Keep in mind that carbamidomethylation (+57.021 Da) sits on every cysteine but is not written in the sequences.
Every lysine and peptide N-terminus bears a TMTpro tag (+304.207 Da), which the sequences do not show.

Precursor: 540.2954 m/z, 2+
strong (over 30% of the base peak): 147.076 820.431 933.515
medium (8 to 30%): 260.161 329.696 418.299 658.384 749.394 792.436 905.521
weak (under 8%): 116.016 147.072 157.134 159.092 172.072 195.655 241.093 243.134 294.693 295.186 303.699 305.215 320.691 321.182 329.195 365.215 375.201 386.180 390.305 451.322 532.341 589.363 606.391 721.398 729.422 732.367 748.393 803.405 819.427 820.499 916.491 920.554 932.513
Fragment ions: 147.076 y(1); 172.072 internal NG; 243.134 y(2)-NH3; 260.161 y(2); 305.215 tag ion; 390.305 a(1); 418.299 b(1); 532.341 b(2); 589.363 b(3); 721.398 a(4); 732.367 b(4)-NH3; 749.394 b(4); 792.436 a(5); 803.405 b(5)-NH3; 820.431 b(5); 905.521 a(6); 916.491 b(6)-NH3; 933.515 b(6)
Hits: {"INGCAIQ": "99%"}
PTMs: only the fixed ones
Chemical formula: C39[13C]7H79N11[15N]2O14S
Calculated mass: 1078.5766 Da
Error: -0.3 ppm
Matched intensity: 78%
Backbone bonds with an ion: 6 of 6
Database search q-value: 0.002
Neutral mass: 1078.576 Da
Peptide ends: one end was not made by the enzyme
Order not shown by the fragments: none

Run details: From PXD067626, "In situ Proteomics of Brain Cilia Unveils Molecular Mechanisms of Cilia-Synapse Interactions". This sample is of Mus musculus origin. Proximity biotinylation with an Arl13b-TurboID knock-in mouse was used to map the proteome of primary cilia in brain and compare it with kidney cilia. Streptavidin-enriched biotinylated proteins from TurboID and control tissues were quantified by multiplexed TMTpro proteomics after high-pH fractionation. Sample details: extract: streptavidin-enriched biotinylated proteins. Enzymatic digestion was performed using trypsin. Fragmentation type: HCD.